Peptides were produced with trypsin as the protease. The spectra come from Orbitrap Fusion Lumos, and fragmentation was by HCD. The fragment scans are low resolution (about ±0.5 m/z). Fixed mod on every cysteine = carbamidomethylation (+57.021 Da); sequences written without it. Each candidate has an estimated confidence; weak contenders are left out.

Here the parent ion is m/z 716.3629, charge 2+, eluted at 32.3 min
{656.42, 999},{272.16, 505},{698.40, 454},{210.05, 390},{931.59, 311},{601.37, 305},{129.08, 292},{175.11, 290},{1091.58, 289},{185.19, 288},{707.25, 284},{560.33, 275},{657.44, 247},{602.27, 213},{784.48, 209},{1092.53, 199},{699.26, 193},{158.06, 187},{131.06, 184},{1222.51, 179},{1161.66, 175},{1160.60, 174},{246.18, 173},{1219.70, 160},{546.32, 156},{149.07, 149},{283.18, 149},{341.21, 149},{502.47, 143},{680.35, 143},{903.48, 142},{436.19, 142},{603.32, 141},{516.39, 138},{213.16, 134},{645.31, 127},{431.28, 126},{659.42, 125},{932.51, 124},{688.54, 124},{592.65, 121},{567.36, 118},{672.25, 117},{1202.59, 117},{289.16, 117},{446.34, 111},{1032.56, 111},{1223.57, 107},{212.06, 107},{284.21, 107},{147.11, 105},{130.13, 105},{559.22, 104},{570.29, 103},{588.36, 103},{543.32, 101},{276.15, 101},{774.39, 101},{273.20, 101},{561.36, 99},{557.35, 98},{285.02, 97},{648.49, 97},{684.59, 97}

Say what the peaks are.
175.11	y1 +R
246.18	y2 +A
431.28	y4 +GQ
559.22	y5 +Q
656.42	y6 +P
784.48	y7 +Q
931.59	y8 +F
1091.58	y9 +C
546.32	y9++
1219.70	y10 +Q
213.16	b2 +LV
341.21	b3 +Q
648.49	b5 +CF
1202.59	y10-NH3
185.19	a2
657.44	y6 13C
932.51	y8 13C
1092.53	y9 13C

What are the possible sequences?
- LVQCFQPQGQAR, 99%